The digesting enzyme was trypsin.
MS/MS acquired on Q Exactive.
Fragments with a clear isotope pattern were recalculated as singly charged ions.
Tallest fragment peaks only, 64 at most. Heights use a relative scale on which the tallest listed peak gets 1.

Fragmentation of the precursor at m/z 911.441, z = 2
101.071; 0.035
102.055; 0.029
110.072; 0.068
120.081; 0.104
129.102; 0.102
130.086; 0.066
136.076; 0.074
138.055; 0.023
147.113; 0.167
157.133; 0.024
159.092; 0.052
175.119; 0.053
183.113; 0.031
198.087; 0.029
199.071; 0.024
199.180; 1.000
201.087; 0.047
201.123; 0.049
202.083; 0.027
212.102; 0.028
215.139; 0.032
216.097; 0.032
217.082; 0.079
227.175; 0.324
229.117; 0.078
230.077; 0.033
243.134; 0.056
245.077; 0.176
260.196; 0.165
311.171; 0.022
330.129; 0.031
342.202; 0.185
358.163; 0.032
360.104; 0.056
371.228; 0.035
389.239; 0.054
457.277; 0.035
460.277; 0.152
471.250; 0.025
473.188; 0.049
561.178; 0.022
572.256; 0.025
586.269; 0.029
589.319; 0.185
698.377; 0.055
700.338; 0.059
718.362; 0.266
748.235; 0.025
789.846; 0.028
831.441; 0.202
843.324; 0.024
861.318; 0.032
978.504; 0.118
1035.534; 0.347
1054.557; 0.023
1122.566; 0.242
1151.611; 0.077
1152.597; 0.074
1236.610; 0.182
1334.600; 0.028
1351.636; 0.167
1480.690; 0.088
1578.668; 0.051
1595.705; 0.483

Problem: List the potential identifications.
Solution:
#1 IIDEDNSGFIEEAELK	very high, 99%

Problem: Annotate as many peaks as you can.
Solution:
102.06 → imm(E)
120.08 → imm(F)
129.10 → y1-H2O
130.09 → y1-NH3
147.11 → y1
199.18 → a2
201.09 → internal EA
201.12 → internal ID-CO
202.08 → internal NS
215.14 → internal IE-CO
217.08 → internal DE-CO
227.18 → b2
229.12 → internal ID
230.08 → internal DN
243.13 → internal IE
245.08 → internal DE
260.20 → y2
330.13 → internal EEA
342.20 → b3
358.16 → internal IDE
360.10 → internal DED
371.23 → y3-H2O
389.24 → y3
460.28 → y4
473.19 → internal IDED
586.27 → b5
589.32 → y5
718.36 → y6
789.85 → y14-NH3++
831.44 → y7
1035.53 → y9
1122.57 → y10
1236.61 → y11
1334.60 → y12-NH3
1351.64 → y12
1480.69 → y13
1578.67 → y14-NH3
1595.71 → y14

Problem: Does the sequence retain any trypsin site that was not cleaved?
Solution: None.